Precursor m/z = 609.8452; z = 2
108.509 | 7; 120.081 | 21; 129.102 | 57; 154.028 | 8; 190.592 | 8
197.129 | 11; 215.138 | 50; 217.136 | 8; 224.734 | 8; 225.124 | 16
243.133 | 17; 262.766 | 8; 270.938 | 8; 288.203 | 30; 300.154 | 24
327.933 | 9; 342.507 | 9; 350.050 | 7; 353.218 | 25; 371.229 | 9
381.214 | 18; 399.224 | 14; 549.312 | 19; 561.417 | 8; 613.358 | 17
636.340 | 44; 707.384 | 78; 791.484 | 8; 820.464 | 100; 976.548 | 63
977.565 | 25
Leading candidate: EIGVIASGVAFR (0.99)
Modified residues: none
Calculated monoisotopic mass: 1217.6768 Da
Intensity explained: 65%
Bonds covered: 6 of 11
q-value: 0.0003
Source protein: Indolepyruvate oxidoreductase subunit IorA (iorA, A0A4P9C6R8)
Order not fixed by the main ion series: E1-I2, G8-R12
Marked peaks: 120.081: immonium F; 215.138: a2; 225.124: b2-H2O; 243.133: b2; 300.154: b3; 371.229: a4; 381.214: b4-H2O; 399.224: b4; 549.312: y5; 636.340: y6; 707.384: y7; 820.464: y8; 976.548: y10

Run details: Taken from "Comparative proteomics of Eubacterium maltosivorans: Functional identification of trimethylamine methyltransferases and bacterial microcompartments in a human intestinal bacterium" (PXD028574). Sample species: Eubacterium maltosivorans. Peptides were generated by digestion with trypsin. Instrument: Orbitrap Exploris 480 (fragmentation by HCD).